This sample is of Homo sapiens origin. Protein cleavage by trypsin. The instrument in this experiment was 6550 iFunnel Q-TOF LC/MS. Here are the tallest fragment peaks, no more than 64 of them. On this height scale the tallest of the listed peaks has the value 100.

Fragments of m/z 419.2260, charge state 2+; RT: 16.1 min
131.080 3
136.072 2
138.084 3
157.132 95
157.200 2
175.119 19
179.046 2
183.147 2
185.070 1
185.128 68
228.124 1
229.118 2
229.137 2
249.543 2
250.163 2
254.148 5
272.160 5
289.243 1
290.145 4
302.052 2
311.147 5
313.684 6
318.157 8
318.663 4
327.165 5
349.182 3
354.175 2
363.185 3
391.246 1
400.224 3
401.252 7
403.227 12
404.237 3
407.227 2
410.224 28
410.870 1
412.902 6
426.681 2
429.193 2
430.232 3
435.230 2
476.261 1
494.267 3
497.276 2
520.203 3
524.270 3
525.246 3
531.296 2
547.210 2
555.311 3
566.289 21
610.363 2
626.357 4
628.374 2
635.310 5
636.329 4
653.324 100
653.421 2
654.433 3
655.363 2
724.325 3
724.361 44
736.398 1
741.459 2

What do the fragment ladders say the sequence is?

For the precursor at m/z 419.2260 in charge state 2+, the neutral mass is 836.437 Da.

y series, read from the C-terminus, beginning at water plus a proton (19.018):
y1 175.119: +156.101 = R
y2 290.145: +115.026 = D
y3 403.227: +113.082 = L/I
y4 566.289: +163.062 = Y
y5 653.324: +87.035 = S
y6 724.361: +71.037 = A
Interval from the last y ion to the full peptide (MH+): 113.08 = L/I

b-ion series, N-terminus onward, starting at 1.007 (a proton):
b2 185.128: +184.121 = a gap consistent with A + L/I
b3 272.160: +87.032 = S

Match: LASYLDR, calculated mass 836.439 Da. The masses do not tell L from I, so that choice is not read from the ladders.

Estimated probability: 99%
Explained peaks:
ion	m/z
y1 +R	175.119
y2 +D	290.145
y3 +L	403.227
y4 +Y	566.289
y5 +S	653.324
y5++	327.165
y6 +A	724.361
b2 +LA	185.128
b3 +S	272.160
y5-H2O	635.310
y5-H2O++	318.157
y6-NH3++	354.175
b3-H2O	254.148
a2	157.132
p-H2O++	410.224
int LD	229.118